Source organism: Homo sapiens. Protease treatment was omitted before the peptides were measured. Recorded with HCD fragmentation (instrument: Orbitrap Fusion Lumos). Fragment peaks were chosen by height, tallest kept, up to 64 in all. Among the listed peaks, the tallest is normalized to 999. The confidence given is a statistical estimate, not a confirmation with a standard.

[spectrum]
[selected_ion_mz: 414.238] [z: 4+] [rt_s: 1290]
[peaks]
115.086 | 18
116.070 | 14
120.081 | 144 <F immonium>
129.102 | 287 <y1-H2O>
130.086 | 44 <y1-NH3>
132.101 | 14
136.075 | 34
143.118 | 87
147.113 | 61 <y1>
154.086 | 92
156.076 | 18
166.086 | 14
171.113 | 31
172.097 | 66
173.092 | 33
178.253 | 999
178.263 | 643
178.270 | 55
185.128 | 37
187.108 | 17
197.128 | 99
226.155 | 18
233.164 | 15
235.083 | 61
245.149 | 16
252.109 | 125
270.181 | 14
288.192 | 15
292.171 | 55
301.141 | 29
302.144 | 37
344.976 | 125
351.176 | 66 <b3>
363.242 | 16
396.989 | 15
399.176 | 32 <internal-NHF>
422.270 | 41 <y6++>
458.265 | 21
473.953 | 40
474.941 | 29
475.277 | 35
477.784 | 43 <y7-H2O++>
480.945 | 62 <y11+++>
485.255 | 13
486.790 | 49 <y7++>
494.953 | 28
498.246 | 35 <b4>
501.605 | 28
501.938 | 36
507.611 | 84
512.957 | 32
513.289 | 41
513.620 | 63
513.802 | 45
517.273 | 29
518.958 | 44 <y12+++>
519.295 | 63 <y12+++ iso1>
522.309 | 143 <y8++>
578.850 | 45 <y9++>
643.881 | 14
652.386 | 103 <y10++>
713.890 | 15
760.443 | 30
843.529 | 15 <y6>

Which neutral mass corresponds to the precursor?
By the relation M = (m/z − 1.00728) × 4, M is 1652.923 Da.

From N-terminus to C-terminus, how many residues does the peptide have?
It has 13 residues.

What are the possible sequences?
VNHFIAEFKRKHK
Match confidence: near certain
Other possibilities: -

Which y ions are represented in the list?
y1, y6, y7, y8, y9, y10, y11 and y12.